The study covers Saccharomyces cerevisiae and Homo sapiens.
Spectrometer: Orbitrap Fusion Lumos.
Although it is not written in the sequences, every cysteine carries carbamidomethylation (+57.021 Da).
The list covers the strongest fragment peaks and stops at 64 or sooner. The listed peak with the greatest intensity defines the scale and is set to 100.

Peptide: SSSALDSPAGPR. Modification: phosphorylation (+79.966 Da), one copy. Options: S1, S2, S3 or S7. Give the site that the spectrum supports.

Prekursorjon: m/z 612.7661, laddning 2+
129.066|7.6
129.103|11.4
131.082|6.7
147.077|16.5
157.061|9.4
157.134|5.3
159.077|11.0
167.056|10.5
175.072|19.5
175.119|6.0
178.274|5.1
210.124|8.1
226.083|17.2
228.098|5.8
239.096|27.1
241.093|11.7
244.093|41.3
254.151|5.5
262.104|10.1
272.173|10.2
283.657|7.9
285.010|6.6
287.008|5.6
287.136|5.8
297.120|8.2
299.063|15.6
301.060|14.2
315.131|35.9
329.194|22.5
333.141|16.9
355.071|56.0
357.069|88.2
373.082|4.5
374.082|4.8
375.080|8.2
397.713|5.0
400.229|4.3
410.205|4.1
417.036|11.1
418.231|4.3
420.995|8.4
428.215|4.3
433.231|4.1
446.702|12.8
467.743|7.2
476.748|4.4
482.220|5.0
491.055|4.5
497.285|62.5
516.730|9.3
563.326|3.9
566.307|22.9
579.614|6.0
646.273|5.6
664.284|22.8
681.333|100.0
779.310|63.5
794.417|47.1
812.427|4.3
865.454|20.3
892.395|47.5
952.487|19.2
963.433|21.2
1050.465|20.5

The modification lies on S7, hence SSSALDS[Phospho]PAGPR. The ion evidence from y6 at 664.284, y7 at 779.310 and y8 at 892.395 matches a modified S7 and not a modification on S3. A fit to y6 at 664.284, y7 at 779.310 and y8 at 892.395 is obtained with S7 and not with S2. Ion evidence (y6 at 664.284, y7 at 779.310 and y8 at 892.395) fits S7, not S1.

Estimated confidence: confident, 99%
Peaks accounted for: 175.119 -> y1; 272.173 -> y2; 329.194 -> y3; 400.229 -> y4; 497.285 -> y5; 664.284 -> y6; 779.310 -> y7; 892.395 -> y8; 446.702 -> y8 2+; 963.433 -> y9; 482.220 -> y9 2+; 1050.465 -> y10; 175.072 -> b2; 262.104 -> b3; 333.141 -> b4; 566.307 -> y6-H3PO4; 646.273 -> y6-H2O; 283.657 -> y6-H3PO4 2+; 681.333 -> y7-H3PO4; 794.417 -> y8-H3PO4; 397.713 -> y8-H3PO4 2+; 865.454 -> y9-H3PO4; 433.231 -> y9-H3PO4 2+; 952.487 -> y10-H3PO4; 476.748 -> y10-H3PO4 2+; 516.730 -> y10-H2O 2+; 157.061 -> b2-H2O; 244.093 -> b3-H2O; 315.131 -> b4-H2O; 428.215 -> b5-H2O; 147.077 -> a2; 129.066 -> int. AG; 131.082 -> int. SA-CO; 159.077 -> int. SA